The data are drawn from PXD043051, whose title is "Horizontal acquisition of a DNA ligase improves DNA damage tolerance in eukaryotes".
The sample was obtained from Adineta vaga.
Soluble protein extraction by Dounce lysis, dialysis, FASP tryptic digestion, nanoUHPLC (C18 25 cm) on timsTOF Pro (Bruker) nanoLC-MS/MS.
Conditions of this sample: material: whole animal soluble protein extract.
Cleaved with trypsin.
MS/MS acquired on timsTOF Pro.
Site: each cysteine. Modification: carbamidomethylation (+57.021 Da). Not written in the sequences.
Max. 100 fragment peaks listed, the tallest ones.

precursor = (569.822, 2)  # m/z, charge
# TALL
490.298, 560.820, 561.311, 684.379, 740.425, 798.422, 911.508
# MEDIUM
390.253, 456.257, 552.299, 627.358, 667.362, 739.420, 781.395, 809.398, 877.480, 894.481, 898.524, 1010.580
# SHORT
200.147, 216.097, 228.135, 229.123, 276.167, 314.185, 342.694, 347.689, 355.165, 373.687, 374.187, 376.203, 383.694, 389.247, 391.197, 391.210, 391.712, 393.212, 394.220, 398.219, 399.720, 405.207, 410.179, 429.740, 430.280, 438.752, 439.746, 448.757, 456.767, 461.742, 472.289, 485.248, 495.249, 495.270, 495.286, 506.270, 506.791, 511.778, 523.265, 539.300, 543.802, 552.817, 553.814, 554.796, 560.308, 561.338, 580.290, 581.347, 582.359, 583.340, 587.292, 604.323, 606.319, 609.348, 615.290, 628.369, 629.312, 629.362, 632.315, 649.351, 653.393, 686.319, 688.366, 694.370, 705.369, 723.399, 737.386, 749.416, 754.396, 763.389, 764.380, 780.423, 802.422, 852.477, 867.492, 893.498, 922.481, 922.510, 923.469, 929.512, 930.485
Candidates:
1) QVLNGHTLTR: almost certain
Calculated mass: 1137.6255 Da
Explained intensity: 53%
Order taken from the database: T9-R10
Annotation:
| m/z | ion |
|---|---|
| 228.135 | b2 |
| 276.167 | y2 |
| 314.185 | y5^2+ |
| 342.694 | y6^2+ |
| 389.247 | y3 |
| 391.197 | y7-NH3^2+ |
| 399.720 | y7^2+ |
| 410.179 | int. NGHT |
| 456.257 | y8^2+ |
| 472.289 | y4-H2O |
| 490.298 | y4 |
| 560.820 | precursor-H2O^2+ |
| 561.311 | precursor-NH3^2+ |
| 609.348 | y5-H2O |
| 627.358 | y5 |
| 632.315 | b6-NH3 |
| 649.351 | b6 |
| 684.379 | y6 |
| 781.395 | y7-NH3 |
| 798.422 | y7 |
| 893.498 | y8-H2O |
| 894.481 | y8-NH3 |
| 911.508 | y8 |
| 1010.580 | y9 |